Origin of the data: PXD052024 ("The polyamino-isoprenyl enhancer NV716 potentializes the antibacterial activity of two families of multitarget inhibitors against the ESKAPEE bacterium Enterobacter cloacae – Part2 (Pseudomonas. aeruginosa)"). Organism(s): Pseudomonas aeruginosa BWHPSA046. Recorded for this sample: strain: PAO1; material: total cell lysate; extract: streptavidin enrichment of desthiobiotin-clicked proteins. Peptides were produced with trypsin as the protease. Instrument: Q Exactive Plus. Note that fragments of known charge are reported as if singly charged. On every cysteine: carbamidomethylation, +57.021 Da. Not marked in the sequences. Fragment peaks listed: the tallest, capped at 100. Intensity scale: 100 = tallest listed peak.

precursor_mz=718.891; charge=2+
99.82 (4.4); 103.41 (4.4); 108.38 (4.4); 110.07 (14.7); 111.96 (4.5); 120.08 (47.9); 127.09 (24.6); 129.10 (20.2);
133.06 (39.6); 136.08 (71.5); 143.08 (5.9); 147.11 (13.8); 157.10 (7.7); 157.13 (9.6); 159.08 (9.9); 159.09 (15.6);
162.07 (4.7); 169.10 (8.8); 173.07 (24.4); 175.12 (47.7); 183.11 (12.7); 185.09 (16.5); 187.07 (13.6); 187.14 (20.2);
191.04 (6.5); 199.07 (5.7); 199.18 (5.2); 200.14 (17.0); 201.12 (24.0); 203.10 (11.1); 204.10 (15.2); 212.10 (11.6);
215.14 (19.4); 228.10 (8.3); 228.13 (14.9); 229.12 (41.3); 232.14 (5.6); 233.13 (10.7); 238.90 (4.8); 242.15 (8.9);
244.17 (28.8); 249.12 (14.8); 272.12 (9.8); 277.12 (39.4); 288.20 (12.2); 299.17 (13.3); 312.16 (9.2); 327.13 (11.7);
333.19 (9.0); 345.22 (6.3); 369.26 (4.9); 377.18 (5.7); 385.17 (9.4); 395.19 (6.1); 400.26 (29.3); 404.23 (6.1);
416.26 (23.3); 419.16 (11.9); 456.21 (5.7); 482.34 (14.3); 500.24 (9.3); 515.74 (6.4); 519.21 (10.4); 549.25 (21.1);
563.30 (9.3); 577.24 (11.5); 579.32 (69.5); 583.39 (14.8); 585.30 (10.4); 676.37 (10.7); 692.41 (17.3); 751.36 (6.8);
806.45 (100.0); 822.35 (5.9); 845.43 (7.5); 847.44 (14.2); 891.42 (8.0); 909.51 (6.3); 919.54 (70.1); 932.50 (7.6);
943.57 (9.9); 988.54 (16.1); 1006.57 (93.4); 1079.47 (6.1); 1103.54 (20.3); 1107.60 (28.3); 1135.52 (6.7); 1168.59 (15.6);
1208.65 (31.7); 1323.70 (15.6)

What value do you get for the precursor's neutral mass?
In daltons, 1435.767, from (m/z − 1.00728) × 2.

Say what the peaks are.
136.08 = Imm-Y, 175.12 = y1, 185.09 = int(TT-18), 200.14 = int(LN-28), 201.12 = a2, 203.10 = int(TT), 228.13 = int(LN), 229.12 = b2, 242.15 = int(QL), 288.20 = y2, 312.16 = b3-18, 416.26 = y3, 500.24 = b5-18, 579.32 = y4, 692.41 = y5, 806.45 = y6, 919.54 = y7, 988.54 = y8-18, 1006.57 = y8, 1107.60 = y9, 1208.65 = y10, 1323.70 = y11

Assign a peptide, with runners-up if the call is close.
LDTTSLNLYQLR - 99%

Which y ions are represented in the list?
y1, y2, y3, y4, y5, y6, y7, y8, y9, y10 and y11.

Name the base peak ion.
Ion: y6. m/z: 806.45. Corresponds to the last 6 residues (NLYQLR), charge 1+.

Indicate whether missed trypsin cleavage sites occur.
Missed sites: 0.

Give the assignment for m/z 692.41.
m/z 692.41: y5, the last 5 residues (LYQLR), charge 1+.